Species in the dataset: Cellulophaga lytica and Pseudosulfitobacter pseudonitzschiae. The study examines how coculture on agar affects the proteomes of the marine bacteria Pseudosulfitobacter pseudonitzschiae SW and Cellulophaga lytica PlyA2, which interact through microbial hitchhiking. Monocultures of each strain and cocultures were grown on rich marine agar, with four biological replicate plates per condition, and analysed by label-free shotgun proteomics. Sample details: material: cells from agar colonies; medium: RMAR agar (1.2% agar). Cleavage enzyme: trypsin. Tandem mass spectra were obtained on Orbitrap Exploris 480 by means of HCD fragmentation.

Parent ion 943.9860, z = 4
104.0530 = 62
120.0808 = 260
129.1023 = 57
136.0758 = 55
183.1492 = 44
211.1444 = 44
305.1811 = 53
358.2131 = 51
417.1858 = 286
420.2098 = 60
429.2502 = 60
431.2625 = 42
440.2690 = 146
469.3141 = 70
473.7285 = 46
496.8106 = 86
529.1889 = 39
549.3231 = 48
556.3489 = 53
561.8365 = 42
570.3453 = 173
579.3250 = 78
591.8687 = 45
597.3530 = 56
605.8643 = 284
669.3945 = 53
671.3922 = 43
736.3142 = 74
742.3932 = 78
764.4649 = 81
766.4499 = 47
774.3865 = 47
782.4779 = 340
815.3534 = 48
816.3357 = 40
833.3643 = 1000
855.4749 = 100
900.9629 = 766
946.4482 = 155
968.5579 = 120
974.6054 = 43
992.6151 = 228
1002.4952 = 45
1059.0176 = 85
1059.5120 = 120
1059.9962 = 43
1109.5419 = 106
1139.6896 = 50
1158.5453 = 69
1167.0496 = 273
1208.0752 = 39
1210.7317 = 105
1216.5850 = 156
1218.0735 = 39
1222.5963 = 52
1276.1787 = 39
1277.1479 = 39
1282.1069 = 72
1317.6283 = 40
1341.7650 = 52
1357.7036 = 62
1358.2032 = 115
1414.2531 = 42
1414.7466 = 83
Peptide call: EALKLNIPIFAMVDTNSDPRPIDYIIPSNDDASK
Estimated confidence: secure
Close rivals: none close
Modified residues: none; Elemental formula: C167H266N42O55S; Monoisotopic mass: 3771.9029 Da; Precursor mass error: +3.2 ppm; Intensity explained: 92%; Bond coverage: 19 of 33; Source protein: Small ribosomal subunit protein uS2 (rpsB, F0RC28); Location: 176-209; Species: Cellulophaga lytica; Order taken from the database: E1-N6, N16-D18, P19-R20, P21-D23, S28-D30, A32-K34
Peak assignments:
104.0530 = 62 = imm M
120.0808 = 260 = imm F
129.1023 = 57 = y1-H2O
136.0758 = 55 = imm Y
183.1492 = 44 = internal IP-CO
211.1444 = 44 = internal IP
305.1811 = 53 = y3
358.2131 = 51 = internal PIF
417.1858 = 286 = y8^2
420.2098 = 60 = y4
429.2502 = 60 = internal PIFA
431.2625 = 42 = b8-H2O^2
440.2690 = 146 = b8^2
469.3141 = 70 = internal LKLN
473.7285 = 46 = y9^2
496.8106 = 86 = b9^2
529.1889 = 39 = internal PSNDD
549.3231 = 48 = unassigned
556.3489 = 53 = unassigned
561.8365 = 42 = b10-NH3^2
570.3453 = 173 = b10^2
579.3250 = 78 = internal PRPID
591.8687 = 45 = unassigned
597.3530 = 56 = b11-NH3^2
605.8643 = 284 = b11^2
669.3945 = 53 = b6
671.3922 = 43 = b12^2
736.3142 = 74 = y7
742.3932 = 78 = internal PRPIDY
764.4649 = 81 = b7-H2O
766.4499 = 47 = unassigned
774.3865 = 47 = y14^2
782.4779 = 340 = b7
815.3534 = 48 = y8-H2O
816.3357 = 40 = y8-NH3
833.3643 = 1000 = y8
855.4749 = 100 = unassigned
900.9629 = 766 = y16^2
946.4482 = 155 = y9
968.5579 = 120 = unassigned
974.6054 = 43 = b9-H2O
992.6151 = 228 = b9
1002.4952 = 45 = unassigned
1059.0176 = 85 = y19^2
1059.5120 = 120 = y19^2+i
1059.9962 = 43 = unassigned
1109.5419 = 106 = y20^2
1139.6896 = 50 = b10
1158.5453 = 69 = y21-NH3^2
1167.0496 = 273 = y21^2
1208.0752 = 39 = y22-NH3^2
1210.7317 = 105 = b11
1216.5850 = 156 = y22^2
1218.0735 = 39 = unassigned
1222.5963 = 52 = y11
1276.1787 = 39 = b23^2
1277.1479 = 39 = unassigned
1282.1069 = 72 = y23^2
1317.6283 = 40 = y24^2
1341.7650 = 52 = b12
1357.7036 = 62 = b24^2
1358.2032 = 115 = b24^2+i
1414.2531 = 42 = b25^2
1414.7466 = 83 = b25^2+i